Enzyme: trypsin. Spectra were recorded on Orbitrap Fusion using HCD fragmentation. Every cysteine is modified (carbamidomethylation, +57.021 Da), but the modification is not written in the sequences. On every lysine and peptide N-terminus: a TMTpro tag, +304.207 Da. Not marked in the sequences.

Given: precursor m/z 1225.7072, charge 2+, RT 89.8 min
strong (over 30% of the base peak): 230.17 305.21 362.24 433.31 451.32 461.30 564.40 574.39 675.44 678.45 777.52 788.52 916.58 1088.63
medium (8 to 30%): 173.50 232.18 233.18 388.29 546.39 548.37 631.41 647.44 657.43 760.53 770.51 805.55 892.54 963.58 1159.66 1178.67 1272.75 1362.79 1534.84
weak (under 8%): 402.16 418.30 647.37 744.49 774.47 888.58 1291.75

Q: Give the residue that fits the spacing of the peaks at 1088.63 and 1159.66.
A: Gap 71.03: alanine (A), residue mass 71.04.

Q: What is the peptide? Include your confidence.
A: {"GVLTLQGDALSQADVNLK": "99%"}

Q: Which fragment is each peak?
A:
451.32,y1
564.40,y2
678.45,y3
777.52,y4
892.54,y5
963.58,y6
1178.67,y8
1291.75,y9
1362.79,y10
1534.84,y12
362.24,b1
461.30,b2
574.39,b3
675.44,b4
788.52,b5
916.58,b6
1088.63,b8
1159.66,b9
1272.75,b10
657.43,b4-H2O
770.51,b5-H2O
433.31,a2
546.39,a3
647.44,a4
760.53,a5
888.58,a6
402.16,int. SQAD
305.21,whole tag

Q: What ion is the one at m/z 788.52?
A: Identity of m/z 788.52: b5 - the first 5 residues (GVLTL), charge 1+.

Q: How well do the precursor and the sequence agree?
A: Theoretical m/z 1225.7091; mass error -1.6 ppm.